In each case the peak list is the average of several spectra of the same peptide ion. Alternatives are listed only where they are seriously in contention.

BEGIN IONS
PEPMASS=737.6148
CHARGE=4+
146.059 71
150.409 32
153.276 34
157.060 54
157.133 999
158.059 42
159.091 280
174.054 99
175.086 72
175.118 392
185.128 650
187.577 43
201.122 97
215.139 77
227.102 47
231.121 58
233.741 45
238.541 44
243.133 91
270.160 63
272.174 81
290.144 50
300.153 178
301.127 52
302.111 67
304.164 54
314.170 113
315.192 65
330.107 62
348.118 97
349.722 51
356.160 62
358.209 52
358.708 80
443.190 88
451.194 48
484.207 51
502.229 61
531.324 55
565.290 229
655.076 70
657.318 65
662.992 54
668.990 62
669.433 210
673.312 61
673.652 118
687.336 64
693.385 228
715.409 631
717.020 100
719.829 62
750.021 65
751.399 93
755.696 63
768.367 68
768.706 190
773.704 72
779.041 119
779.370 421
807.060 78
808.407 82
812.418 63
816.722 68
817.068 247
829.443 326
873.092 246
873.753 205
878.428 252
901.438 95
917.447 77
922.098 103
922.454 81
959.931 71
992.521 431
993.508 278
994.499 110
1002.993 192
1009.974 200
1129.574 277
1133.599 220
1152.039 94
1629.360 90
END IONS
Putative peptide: ALEWLADIW(ox)WDDK(ox)K(ox)HYNPSLKDR - 45% or ALEW(ox)LADIWWDDK(ox)K(ox)HYNPSLKDR - 45% or ALEWLADIWW(ox)DDK(ox)K(ox)HYNPSLKDR - 5%
Matched peaks under the best match: a2 (157.133), b2 (185.128), y6 (715.409), y8 (992.521), y1 (175.118), y7 (829.443), immonium W (159.091), y8 isotope (993.508), y9 (1129.574), y9++ (565.290), y15-NH3++ (1009.974), internal-LAD (300.153), y18+++ (779.041), b3 (314.170), y8 2nd isotope (994.499), y16+++ (717.020), internal-SL (201.122), internal-LE (243.133), y14++ (917.447), internal-LE-CO (215.139), internal-WD (302.111), y7-NH3 (812.418), internal-ADIW(ox) (502.229), y4 (531.324), internal-HY (301.127), y6++ (358.209), y2 (290.144)

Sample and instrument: Fragmented by HCD.